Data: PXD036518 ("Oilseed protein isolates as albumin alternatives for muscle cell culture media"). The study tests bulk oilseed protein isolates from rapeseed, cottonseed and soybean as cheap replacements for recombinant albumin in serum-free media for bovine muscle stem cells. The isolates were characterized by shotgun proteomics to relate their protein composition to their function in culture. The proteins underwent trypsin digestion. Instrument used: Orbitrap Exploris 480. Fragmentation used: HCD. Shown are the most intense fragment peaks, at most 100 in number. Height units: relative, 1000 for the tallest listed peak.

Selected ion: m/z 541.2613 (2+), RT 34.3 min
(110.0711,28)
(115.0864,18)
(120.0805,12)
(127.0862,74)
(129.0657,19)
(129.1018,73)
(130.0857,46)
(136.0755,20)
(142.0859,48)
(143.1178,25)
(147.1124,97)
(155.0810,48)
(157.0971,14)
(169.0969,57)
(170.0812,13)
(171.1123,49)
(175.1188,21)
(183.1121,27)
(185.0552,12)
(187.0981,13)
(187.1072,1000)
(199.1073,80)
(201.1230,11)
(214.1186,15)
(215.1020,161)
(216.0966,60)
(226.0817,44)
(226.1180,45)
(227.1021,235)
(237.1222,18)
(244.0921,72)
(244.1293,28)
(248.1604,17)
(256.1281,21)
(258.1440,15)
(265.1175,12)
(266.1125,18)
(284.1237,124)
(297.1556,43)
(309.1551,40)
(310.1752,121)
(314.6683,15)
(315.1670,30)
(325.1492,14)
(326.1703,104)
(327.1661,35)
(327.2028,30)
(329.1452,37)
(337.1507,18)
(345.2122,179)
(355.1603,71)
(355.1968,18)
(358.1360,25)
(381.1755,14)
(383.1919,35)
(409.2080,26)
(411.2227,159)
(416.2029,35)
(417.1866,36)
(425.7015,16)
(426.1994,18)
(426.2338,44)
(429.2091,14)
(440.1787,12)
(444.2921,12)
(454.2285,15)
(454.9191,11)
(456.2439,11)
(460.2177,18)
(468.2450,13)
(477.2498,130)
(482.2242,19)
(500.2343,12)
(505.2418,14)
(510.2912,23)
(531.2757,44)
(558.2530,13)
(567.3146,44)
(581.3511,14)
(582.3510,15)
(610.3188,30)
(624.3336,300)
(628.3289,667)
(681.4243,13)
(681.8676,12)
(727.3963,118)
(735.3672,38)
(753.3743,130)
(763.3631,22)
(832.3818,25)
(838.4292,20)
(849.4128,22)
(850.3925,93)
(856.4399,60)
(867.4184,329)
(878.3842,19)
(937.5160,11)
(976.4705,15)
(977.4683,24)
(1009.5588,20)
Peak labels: 147.1124 = y1, 310.1752 = y2, 411.2227 = y3, 510.2912 = y4, 567.3146 = y5, 624.3336 = y6, 753.3743 = y7, 867.4184 = y8, 215.1020 = b2, 329.1452 = b3, 129.1018 = y1-H2O, 130.0857 = y1-NH3, 735.3672 = y7-H2O, 849.4128 = y8-H2O, 850.3925 = y8-NH3, 425.7015 = y8-NH3(2+), 440.1787 = b4-H2O, 187.1072 = a2, 157.0971 = int(GV), 183.1121 = int(VT-H2O), 201.1230 = int(VT), 214.1186 = int(VN), 216.0966 = int(NE-CO), 226.0817 = int(NE-H2O), 237.1222 = int(TY-CO), 244.0921 = int(NE), 258.1440 = int(GVT), 265.1175 = int(TY), 315.1670 = int(GGVT), 358.1360 = int(NEGG), 136.0755 = imm Y, 426.1994 = y8-NH3(2+) 13C
Possible identities:
1. DVNEGGVTYK	0.99
Mods: none
Calculated mass: 1080.5088 Da
Order taken from the database: D1-V2
Probably mixed in: AGPEVPGEPTK (2+, m/z 541.28): 129.0657 = b2, 226.1180 = b3, 248.1604 = y2, 345.2122 = y3, 355.1603 = b4, 454.2285 = b5, 531.2757 = y5, 628.3289 = y6, 727.3963 = y7, 856.4399 = y8